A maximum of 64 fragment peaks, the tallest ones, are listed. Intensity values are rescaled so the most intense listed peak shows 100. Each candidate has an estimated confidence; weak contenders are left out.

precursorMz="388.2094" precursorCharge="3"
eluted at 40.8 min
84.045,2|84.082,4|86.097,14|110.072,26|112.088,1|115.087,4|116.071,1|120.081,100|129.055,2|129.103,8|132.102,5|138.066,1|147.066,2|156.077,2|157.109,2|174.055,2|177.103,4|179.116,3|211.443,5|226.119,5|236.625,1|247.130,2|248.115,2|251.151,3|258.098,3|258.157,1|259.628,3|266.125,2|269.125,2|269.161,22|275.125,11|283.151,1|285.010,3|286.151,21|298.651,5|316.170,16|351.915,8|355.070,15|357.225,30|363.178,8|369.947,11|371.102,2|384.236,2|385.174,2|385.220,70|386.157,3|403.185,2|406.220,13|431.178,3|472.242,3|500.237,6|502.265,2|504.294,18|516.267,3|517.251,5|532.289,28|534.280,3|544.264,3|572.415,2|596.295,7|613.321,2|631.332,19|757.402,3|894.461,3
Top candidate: REVFPQHHL
Confidence: 99%
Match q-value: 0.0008 | Protein match: Protein inturned (INTU, Q9ULD6)
Fragment matches: [(120.081, "imm. F"), (385.220, "b3"), (357.225, "a3"), (532.289, "b4"), (110.072, "imm. H"), (269.161, "y2"), (286.151, "b2"), (631.332, "y5"), (504.294, "a4"), (316.170, "y5^2+"), (86.097, "imm. L/I"), (406.220, "y3"), (275.125, "int HH"), (363.178, "int PQH"), (500.237, "int PQHH"), (517.251, "y4-NH3"), (132.102, "y1"), (226.119, "int PQ"), (534.280, "y4"), (516.267, "b8^2+"), (757.402, "b6"), (251.151, "y2-H2O"), (894.461, "b7"), (247.130, "int HH-CO"), (269.125, "b2-NH3"), (266.125, "int QH"), (403.185, "int QHH"), (84.045, "imm. E-H2O"), (258.157, "a2"), (112.088, "imm. R-NH3")]

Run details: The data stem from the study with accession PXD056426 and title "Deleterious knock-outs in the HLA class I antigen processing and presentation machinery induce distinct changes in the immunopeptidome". The material is from Homo sapiens. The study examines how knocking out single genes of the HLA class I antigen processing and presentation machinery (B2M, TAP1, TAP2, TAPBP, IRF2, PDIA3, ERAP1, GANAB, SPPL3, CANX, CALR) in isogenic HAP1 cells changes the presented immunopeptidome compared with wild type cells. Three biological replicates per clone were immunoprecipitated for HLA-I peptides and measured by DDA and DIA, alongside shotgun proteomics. Conditions of this sample: strain: HAP1; material: cultured cells; extract: HLA class I immunopeptides (W6/32 immunoprecipitation). Was there a digestion step? No, the peptides were measured without protease treatment. MS/MS on Q Exactive HF, fragmentation by HCD.